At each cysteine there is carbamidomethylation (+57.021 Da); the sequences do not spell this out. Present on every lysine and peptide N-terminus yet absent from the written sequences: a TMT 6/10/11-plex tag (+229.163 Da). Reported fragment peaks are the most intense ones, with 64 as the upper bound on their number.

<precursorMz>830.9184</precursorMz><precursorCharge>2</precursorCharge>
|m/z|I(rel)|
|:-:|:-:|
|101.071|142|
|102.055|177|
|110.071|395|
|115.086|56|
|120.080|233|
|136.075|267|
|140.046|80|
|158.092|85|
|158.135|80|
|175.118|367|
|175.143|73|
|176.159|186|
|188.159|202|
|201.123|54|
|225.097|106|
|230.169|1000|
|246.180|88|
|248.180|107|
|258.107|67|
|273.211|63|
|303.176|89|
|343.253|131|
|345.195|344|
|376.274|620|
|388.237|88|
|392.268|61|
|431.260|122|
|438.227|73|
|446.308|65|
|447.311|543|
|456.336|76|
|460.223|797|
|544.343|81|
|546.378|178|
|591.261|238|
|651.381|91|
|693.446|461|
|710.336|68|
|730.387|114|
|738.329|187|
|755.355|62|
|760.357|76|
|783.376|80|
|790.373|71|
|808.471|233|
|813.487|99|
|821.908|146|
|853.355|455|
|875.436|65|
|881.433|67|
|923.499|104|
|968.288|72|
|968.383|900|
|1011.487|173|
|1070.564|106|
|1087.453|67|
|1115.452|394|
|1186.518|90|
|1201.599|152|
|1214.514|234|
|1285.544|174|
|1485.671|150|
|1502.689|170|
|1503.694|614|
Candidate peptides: {"DDMFDDFVAK": 0.99}
Modifications: only the fixed ones | Chemical formula: C69[13C]8H115N13[15N]2O23S | Calculated monoisotopic mass: 1659.8220 Da | Matched intensity: 59% | Bond coverage: 9 of 9 | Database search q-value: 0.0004 | Protein: Thioredoxin domain-containing protein (NEMVEDRAFT_v1g104241, A7S4E6)
Identified fragments:
* 120.080 = Imm-F
* 230.169 = cleaved tag
* 345.195 = b1+
* 376.274 = y1+
* 447.311 = y2+
* 460.223 = b2+
* 546.378 = y3+
* 591.261 = b3+
* 693.446 = y4+
* 710.336 = a4+
* 738.329 = b4+
* 808.471 = y5+
* 821.908 = precursor-H2O++
* 853.355 = b5+
* 923.499 = y6+
* 968.383 = b6+
* 1070.564 = y7+
* 1087.453 = a7+
* 1115.452 = b7+
* 1186.518 = a8+
* 1201.599 = y8+
* 1214.514 = b8+
* 1285.544 = b9+

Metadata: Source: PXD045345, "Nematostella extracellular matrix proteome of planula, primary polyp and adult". Organism(s): Nematostella vectensis. Sample conditions: material: decellularized mesoglea (extracellular matrix). The proteins underwent trypsin digestion. Spectrometer: Q Exactive.